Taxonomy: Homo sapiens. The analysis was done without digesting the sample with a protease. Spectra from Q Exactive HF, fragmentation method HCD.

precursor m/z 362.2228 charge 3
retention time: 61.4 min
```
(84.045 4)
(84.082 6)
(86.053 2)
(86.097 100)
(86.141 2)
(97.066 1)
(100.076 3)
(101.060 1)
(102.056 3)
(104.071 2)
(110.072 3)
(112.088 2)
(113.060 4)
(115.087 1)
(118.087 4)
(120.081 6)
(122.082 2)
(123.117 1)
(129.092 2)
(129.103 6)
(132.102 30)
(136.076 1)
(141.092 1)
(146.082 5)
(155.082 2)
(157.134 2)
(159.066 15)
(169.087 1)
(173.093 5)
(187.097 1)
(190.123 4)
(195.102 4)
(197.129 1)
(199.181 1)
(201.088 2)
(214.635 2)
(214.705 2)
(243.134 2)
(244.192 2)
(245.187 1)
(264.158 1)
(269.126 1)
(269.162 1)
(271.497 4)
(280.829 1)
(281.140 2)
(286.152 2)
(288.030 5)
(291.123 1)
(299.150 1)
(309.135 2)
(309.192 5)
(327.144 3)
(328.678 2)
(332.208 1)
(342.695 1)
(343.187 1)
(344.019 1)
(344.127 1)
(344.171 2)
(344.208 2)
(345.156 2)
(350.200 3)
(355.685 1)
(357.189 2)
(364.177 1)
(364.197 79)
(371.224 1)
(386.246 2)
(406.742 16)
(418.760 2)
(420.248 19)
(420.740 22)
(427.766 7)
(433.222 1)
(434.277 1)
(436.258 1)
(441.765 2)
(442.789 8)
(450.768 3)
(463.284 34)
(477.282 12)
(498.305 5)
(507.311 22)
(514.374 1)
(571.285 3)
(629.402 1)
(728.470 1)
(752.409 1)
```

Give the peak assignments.
132.102: y1; 245.187: y2; 514.374: y4; 629.402: y5; 728.470: y6; 442.789: y7(2+); 507.311: y8(2+); 201.088: b2; 357.189: b3; 571.285: b5; 364.197: b6(2+); 420.740: b7(2+); 477.282: b8(2+); 434.277: y7-17(2+); 498.305: y8-18(2+); 355.685: b6-17(2+); 173.093: a2; 286.152: internal ER; 84.045: E-18 immonium; 86.097: L/I immonium; 102.056: E immonium; 112.088: R-17 immonium

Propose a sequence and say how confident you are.
AERVDRIIL
Reliability: 0.99

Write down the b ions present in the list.
b2, b3, b5, b6, b7 and b8.